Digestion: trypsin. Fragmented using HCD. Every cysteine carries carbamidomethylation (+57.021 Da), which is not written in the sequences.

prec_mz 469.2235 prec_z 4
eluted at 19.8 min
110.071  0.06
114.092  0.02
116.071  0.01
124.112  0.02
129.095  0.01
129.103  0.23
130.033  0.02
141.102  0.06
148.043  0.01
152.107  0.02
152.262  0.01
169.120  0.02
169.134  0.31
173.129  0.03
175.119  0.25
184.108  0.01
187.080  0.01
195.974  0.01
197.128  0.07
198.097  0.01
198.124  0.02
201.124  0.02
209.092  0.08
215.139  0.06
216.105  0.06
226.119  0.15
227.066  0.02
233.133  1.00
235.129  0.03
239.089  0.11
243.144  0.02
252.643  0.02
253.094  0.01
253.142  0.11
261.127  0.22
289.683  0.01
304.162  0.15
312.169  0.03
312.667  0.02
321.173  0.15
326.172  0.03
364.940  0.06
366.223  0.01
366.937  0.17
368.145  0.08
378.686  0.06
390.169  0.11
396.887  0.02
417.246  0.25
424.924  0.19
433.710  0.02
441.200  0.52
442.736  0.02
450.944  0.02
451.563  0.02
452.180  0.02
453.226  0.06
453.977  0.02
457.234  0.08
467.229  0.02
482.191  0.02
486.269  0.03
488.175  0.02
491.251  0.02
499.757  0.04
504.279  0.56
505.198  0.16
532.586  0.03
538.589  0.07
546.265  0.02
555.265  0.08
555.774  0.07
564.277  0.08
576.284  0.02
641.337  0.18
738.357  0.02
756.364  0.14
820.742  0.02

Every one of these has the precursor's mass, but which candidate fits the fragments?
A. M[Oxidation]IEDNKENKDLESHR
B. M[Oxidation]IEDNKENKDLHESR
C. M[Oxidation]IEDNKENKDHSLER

C.

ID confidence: high
Ions assigned: a2 233.13, y4 504.28, b4-CH4SO 441.20, y1 175.12, y3 417.25, b2 261.13, y5 641.34, b4 505.20, y2 304.16, y5++ 321.17, y6 756.36, b3 390.17, y11+++ 457.23, y9++ 564.28, y13+++ 538.59, b2-CH4SO 197.13, immonium H 110.07, y6++ 378.69, prec-CH4SO++++ 453.23, y8++ 499.76, SL-CO internal 173.13, y4-H2O 486.27, y5-H2O++ 312.17, b3-CH4SO 326.17, y4++ 252.64, y14+++ 576.28, SL internal 201.12, y6-H2O 738.36, y7++ 442.74, HSLE internal 467.23, NK internal 243.14, DH internal 253.09